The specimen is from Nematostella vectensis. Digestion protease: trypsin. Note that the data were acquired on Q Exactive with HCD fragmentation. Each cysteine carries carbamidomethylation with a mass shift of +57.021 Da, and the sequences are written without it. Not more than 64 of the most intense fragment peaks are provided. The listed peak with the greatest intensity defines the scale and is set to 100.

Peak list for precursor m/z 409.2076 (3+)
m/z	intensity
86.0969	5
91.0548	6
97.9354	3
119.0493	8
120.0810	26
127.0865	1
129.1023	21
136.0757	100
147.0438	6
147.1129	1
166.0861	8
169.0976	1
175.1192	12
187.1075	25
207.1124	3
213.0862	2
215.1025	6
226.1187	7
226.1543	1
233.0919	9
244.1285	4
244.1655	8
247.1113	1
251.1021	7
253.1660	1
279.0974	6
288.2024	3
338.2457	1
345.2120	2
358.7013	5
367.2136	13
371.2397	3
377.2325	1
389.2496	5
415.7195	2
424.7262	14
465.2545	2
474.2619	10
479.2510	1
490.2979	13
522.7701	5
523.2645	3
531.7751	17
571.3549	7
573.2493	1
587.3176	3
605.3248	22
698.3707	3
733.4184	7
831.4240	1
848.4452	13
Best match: YDVDKDTTLR 0.99
PTMs: none
Elemental formula: C52H84N14O20
Share of listed intensity explained: 70%
Cleavages seen: 9 of 9
Protein match: Voltage-dependent anion-selective channel protein 2 (NEMVEDRAFT_v1g194326, A7SWS9)
Location: 226-235
Order taken from the database: none
Annotation: 86.0969 = imm. L/I | 136.0757 = imm. Y | 175.1192 = y1 | 187.1075 = internal DV-28 | 215.1025 = internal DV | 244.1285 = internal DK | 251.1021 = a2 | 279.0974 = b2 | 288.2024 = y2 | 358.7013 = y6-17^2 | 367.2136 = y6^2 | 371.2397 = y3-18 | 389.2496 = y3 | 415.7195 = y7-18^2 | 424.7262 = y7^2 | 465.2545 = y8-18^2 | 474.2619 = y8^2 | 490.2979 = y4 | 522.7701 = y9-18^2 | 523.2645 = y9-17^2 | 531.7751 = y9^2 | 587.3176 = y5-18 | 605.3248 = y5 | 733.4184 = y6 | 831.4240 = y7-17 | 848.4452 = y7